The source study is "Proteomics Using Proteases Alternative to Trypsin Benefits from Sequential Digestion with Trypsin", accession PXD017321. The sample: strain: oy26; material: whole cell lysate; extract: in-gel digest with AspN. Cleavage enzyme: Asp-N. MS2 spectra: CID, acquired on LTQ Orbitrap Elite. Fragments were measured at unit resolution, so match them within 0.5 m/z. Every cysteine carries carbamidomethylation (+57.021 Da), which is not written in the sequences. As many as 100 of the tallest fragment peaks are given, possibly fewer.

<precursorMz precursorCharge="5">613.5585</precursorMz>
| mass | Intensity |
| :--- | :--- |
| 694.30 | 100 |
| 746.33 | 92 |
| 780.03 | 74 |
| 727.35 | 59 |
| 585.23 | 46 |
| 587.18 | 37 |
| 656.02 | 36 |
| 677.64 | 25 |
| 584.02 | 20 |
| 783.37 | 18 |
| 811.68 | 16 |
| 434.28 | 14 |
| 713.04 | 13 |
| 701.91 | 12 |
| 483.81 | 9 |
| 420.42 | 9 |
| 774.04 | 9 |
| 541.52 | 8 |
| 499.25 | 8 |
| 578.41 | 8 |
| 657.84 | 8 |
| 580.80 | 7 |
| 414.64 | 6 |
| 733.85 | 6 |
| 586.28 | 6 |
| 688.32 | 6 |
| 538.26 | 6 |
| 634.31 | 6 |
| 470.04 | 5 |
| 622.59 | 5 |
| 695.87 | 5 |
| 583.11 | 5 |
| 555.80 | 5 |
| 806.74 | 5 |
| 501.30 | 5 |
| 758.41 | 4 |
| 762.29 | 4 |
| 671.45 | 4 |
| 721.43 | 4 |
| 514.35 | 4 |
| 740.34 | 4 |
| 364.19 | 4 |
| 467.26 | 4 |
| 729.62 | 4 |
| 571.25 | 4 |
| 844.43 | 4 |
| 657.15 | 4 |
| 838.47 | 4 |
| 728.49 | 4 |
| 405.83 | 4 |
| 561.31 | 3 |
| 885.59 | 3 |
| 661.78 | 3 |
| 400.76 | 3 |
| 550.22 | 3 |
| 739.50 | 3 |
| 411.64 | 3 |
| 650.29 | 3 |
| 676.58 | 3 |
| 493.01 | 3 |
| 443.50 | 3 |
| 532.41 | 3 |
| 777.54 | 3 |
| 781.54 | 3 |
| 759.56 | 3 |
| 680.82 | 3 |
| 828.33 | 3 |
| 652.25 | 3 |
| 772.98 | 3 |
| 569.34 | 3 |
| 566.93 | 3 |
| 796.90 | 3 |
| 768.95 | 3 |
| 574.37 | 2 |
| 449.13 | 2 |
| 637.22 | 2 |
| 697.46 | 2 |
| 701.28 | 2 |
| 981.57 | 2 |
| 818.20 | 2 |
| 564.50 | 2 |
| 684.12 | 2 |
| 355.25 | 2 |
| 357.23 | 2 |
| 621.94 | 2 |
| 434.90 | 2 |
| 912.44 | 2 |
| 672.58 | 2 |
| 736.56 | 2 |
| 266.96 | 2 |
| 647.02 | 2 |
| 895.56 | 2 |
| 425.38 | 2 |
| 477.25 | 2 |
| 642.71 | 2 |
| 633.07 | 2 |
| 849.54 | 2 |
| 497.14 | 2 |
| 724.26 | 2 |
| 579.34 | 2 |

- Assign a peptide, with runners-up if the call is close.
  DARASLLTGVDTLARAVSVTLGPKGRNVLI
Certainty: very high, 99%
Runners-up: nothing close

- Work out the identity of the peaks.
  b5 at 501.30, b11-H2O++ at 541.52, y19+++ at 656.02, y6 at 671.45, y6 M+1 at 672.58, y13++ at 677.64, y20+++ at 694.30, b7 or y21+++ at 727.35, y22+++ at 746.33, y23+++ at 780.03, b9 at 885.59

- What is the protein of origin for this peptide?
  Heat shock protein 60, mitochondrial (hsp60, Q09864), residues 42 to 71.

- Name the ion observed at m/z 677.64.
  The peak at m/z 677.64 is assigned to y13++, which represents the last 13 residues (SVTLGPKGRNVLI), charge 2+.